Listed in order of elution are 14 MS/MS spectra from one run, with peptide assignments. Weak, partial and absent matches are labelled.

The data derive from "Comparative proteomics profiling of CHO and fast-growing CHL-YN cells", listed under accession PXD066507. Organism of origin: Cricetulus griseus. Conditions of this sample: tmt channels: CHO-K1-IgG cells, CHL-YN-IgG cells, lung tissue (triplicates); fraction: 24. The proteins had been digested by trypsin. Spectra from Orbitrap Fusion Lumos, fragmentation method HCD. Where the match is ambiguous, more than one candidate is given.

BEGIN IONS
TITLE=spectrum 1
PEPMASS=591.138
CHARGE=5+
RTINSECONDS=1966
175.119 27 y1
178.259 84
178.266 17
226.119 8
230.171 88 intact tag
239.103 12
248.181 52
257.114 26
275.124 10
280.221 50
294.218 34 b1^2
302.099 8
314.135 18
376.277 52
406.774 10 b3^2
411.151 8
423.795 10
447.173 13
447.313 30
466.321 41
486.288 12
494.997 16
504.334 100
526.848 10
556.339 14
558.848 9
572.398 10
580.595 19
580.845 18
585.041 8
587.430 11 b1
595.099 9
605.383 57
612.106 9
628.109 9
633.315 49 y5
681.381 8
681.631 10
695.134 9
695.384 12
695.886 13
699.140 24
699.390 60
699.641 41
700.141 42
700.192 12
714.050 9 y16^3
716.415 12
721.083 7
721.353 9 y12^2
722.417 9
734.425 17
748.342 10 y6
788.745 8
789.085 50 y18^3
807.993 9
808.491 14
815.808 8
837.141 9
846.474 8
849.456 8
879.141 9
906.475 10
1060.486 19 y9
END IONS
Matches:
- [TMT6plex]-K[TMT6plex]PQLNNK[TMT6plex]PQRPSQN[Deamidated]GC[Carbamidomethyl]QIR (confidence 0.75)
- anything else (confidence 0.25)

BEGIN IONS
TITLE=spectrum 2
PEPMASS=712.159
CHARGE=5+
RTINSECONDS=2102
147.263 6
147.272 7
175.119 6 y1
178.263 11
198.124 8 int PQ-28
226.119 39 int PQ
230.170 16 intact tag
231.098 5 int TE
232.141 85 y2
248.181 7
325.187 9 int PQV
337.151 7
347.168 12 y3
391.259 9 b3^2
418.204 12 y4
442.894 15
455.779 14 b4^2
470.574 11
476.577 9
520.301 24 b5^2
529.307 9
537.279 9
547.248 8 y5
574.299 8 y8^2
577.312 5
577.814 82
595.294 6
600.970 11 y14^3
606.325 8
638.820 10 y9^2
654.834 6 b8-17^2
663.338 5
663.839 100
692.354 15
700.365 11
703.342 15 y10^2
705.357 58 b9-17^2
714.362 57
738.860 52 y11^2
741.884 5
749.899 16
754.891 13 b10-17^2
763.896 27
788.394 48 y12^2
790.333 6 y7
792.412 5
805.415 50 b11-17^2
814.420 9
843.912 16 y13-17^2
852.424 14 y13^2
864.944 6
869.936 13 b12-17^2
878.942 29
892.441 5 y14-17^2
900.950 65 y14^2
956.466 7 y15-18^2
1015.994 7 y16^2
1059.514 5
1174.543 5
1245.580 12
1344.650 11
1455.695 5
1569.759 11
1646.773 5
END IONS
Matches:
- [TMT6plex]-K[TMT6plex]GHEENGDTVTEPQVAEEK[TMT6plex]NEEAN[Deamidated]GR selected as M+1 (confidence 0.65)
- anything else (confidence 0.35)

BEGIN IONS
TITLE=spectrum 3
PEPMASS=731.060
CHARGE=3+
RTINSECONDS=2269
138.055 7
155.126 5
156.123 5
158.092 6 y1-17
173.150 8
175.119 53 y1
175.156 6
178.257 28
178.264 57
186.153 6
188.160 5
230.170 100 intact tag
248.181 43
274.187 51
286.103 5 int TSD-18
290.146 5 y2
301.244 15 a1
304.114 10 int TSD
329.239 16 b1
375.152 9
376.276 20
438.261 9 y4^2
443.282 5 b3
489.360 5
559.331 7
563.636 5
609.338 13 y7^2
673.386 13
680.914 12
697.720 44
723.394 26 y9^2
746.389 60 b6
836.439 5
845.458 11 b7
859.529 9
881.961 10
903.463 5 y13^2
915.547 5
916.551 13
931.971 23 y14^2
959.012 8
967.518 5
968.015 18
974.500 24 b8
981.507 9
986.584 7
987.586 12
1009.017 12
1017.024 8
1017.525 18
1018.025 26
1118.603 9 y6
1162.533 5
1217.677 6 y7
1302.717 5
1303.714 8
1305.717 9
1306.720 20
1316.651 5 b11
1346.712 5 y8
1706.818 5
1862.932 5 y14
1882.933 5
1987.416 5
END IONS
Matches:
- [TMT6plex]-VGGTSDVEVNEK[Succinyl]K[TMT6plex]DR (confidence 0.90)

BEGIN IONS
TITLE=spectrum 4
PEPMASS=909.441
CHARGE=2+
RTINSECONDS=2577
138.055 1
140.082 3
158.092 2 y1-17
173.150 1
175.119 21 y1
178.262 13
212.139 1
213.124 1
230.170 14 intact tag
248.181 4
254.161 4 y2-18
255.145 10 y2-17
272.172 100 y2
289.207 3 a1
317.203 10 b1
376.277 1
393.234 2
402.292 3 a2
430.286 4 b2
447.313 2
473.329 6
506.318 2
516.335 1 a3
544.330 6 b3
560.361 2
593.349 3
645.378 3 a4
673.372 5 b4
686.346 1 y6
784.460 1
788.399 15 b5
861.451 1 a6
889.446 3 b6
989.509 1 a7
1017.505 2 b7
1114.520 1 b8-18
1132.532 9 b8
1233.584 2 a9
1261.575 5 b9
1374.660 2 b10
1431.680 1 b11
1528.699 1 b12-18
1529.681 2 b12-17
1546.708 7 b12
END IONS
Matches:
- [TMT6plex]-SLNEDTQDELGDPR (confidence 0.99)

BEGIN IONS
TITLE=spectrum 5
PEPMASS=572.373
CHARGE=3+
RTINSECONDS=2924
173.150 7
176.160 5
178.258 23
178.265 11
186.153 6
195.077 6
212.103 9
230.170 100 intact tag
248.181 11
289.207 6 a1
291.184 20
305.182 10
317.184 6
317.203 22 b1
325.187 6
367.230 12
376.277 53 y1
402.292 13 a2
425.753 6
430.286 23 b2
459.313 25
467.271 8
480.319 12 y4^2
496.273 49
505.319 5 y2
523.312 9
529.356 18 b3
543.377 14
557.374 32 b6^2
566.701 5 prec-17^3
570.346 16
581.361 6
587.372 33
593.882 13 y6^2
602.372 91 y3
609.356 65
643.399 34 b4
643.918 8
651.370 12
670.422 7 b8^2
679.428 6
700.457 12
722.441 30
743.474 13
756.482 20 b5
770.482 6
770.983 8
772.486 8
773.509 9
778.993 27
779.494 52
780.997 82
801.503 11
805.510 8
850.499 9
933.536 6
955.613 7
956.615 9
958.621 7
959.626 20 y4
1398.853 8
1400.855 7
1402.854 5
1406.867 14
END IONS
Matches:
- [TMT6plex]-SIVNIK[TMT6plex]PEK[TMT6plex] (confidence 0.99)

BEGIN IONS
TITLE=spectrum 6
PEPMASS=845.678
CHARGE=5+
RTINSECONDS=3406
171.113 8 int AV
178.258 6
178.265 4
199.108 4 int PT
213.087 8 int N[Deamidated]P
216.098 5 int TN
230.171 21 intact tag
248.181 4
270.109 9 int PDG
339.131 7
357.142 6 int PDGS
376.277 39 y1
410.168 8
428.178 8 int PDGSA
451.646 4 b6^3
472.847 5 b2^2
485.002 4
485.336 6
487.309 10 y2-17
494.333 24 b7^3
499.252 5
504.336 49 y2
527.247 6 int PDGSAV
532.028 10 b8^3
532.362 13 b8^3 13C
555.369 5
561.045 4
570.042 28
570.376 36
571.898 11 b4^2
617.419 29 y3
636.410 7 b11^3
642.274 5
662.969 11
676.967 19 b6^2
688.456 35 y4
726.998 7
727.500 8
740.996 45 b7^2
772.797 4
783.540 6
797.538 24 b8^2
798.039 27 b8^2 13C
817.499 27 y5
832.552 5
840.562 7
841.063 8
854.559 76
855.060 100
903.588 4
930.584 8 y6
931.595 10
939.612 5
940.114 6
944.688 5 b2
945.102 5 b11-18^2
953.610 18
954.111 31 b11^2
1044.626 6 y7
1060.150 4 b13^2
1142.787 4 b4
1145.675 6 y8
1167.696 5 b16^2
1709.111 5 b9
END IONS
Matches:
- [TMT6plex]-K[TMT6plex]K[TMT6plex]PTPIQLN[Deamidated]PTPDGSAVNGTSSAETNLEALQK[TMT6plex] (confidence 0.50)
- [TMT6plex]-K[TMT6plex]K[TMT6plex]PTPIQLNPTPDGSAVN[Deamidated]GTSSAETNLEALQK[TMT6plex] (confidence 0.45)
Same sequence; the site is what is uncertain.

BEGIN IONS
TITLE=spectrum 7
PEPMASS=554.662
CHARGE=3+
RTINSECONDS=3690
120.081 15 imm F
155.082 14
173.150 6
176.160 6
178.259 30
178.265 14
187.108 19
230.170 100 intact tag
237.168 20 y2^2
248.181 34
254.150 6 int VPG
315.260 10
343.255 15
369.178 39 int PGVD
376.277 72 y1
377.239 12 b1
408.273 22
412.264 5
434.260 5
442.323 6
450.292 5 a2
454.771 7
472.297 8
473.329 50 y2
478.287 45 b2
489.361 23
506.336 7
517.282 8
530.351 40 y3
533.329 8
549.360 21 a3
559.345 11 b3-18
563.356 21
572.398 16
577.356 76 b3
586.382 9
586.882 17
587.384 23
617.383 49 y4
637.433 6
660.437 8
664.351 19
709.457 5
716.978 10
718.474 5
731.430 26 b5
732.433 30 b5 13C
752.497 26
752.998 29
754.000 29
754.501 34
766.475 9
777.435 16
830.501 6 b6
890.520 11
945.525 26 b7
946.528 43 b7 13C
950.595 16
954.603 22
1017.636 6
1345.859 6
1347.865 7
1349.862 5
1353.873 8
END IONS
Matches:
- [TMT6plex]-FTVPGVDVSGPK[TMT6plex] selected as M+1 (confidence 0.99)

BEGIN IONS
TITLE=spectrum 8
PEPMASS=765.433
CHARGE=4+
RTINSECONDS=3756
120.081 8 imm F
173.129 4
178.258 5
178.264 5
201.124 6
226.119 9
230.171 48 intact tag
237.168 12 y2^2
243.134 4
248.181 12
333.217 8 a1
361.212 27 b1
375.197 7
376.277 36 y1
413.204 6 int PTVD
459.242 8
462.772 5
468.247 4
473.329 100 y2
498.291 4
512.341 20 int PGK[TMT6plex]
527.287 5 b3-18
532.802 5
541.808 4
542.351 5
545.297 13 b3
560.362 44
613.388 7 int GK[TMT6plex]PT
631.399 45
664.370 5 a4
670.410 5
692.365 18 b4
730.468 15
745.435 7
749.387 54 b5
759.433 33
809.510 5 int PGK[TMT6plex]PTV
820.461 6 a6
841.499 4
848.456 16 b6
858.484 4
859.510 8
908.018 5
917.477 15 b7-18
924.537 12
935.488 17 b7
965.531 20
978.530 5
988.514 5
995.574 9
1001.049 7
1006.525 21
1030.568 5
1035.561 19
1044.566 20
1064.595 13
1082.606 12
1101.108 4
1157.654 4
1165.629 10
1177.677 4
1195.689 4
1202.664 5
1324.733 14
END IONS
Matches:
- [TMT6plex]-MPSFGVSVPGK[TMT6plex]PTVDASLDVAAPK[TMT6plex] selected as M+1 (confidence 0.90)

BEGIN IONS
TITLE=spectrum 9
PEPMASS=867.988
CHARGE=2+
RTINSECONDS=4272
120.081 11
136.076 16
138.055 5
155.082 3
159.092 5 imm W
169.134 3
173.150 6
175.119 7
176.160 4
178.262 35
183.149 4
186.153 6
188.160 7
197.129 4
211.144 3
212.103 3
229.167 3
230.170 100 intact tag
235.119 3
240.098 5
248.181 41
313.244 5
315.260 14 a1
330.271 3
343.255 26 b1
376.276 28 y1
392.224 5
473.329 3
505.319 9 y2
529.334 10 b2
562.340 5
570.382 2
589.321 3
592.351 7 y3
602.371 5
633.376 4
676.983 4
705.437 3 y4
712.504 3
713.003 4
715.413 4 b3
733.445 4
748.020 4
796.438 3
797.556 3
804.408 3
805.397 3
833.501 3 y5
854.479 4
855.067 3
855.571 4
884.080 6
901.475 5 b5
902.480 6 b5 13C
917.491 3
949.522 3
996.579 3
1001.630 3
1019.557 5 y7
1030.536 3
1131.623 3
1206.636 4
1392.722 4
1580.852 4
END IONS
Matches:
- [TMT6plex]-LWWADQLSEK[TMT6plex] selected as M+1 (confidence 0.99)

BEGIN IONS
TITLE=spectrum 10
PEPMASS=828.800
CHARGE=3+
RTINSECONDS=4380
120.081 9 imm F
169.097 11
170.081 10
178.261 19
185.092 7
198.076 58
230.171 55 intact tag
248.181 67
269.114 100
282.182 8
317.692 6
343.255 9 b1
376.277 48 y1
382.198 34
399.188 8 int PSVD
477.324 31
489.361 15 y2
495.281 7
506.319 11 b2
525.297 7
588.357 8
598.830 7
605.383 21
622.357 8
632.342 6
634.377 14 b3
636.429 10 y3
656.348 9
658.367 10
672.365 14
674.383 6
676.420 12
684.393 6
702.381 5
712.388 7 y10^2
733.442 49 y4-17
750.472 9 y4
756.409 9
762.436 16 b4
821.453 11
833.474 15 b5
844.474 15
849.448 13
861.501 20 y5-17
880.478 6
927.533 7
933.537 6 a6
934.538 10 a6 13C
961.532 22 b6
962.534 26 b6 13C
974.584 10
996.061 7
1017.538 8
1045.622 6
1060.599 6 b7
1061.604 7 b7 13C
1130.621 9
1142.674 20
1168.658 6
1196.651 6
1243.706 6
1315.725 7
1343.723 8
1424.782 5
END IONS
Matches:
- [TMT6plex]-LYQQAQVPSVDFQNFLK[TMT6plex] selected as M+1 (confidence 0.90)

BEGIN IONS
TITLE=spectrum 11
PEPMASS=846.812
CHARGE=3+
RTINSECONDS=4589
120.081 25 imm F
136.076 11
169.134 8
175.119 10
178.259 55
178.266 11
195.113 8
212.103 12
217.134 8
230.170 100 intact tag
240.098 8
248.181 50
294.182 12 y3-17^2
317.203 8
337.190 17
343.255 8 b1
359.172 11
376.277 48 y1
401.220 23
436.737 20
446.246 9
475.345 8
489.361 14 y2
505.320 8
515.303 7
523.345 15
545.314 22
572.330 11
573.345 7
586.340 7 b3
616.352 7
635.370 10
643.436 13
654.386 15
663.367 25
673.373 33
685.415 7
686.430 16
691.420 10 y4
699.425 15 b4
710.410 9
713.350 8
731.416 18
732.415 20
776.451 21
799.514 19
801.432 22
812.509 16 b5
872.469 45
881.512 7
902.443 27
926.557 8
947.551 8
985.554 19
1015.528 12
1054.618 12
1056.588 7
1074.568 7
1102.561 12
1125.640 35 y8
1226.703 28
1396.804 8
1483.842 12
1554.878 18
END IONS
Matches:
- [TMT6plex]-LDQLLQQQSGASSFLSDLK[TMT6plex] selected as M+2 (confidence 0.85)
- anything else (confidence 0.15)

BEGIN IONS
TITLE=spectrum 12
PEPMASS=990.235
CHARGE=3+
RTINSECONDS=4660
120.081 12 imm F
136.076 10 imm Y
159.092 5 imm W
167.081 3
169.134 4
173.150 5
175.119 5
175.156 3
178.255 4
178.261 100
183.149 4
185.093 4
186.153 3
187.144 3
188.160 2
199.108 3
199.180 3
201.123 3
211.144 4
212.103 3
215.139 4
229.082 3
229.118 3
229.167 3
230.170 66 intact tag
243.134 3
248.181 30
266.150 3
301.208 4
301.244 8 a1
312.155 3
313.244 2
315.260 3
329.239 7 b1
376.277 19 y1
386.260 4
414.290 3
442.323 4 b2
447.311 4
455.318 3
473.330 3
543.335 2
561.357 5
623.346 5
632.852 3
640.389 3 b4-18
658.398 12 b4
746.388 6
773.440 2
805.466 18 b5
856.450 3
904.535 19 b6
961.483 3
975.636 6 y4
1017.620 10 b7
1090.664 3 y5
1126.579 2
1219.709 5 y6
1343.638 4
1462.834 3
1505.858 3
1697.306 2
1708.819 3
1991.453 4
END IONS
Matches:
- [TMT6plex]-VISEFVIPSVYWVEDQNK[TMT6plex]K[TMT6plex] selected as M+1 (confidence 0.99)

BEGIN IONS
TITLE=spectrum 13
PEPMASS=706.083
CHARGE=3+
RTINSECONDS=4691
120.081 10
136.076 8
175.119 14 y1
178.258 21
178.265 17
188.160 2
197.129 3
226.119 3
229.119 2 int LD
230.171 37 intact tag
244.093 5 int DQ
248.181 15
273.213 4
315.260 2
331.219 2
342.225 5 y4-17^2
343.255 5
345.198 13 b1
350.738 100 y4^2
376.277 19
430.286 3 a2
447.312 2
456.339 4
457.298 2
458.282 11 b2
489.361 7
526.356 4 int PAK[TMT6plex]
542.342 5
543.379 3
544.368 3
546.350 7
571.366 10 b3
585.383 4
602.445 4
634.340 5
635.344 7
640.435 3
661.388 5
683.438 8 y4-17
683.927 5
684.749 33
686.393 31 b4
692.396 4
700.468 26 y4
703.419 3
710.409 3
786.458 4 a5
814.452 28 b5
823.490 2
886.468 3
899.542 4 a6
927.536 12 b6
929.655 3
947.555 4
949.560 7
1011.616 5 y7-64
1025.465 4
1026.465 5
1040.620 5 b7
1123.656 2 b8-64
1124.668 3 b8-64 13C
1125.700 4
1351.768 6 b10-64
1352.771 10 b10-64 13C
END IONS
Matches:
- [TMT6plex]-DLLDQILM[Oxidation]LDPAK[TMT6plex]R selected as M+1 (confidence 0.99)

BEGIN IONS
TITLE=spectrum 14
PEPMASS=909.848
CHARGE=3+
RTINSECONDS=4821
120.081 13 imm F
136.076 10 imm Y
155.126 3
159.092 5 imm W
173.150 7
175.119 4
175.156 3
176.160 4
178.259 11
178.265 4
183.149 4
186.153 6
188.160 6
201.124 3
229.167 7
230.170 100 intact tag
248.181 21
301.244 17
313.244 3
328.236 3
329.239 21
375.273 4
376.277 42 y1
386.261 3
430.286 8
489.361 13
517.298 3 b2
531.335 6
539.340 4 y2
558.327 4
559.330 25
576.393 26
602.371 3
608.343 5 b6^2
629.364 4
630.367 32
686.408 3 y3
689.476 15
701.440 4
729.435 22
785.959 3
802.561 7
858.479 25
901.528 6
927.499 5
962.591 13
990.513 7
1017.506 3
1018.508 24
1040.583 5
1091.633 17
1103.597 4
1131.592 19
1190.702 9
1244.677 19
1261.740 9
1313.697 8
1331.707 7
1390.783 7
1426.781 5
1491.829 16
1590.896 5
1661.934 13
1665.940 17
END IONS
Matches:
- [TMT6plex]-WTPDK[TMT6plex]EILQ[Deamidated]ALDTAFYK[TMT6plex] (confidence 0.75)
- [TMT6plex]-WTPDK[TMT6plex]EILQALDTAFYK[TMT6plex] selected as M+1 (confidence 0.10)
- anything else (confidence 0.15)
Either deamidation, or the instrument picked a heavier isotope.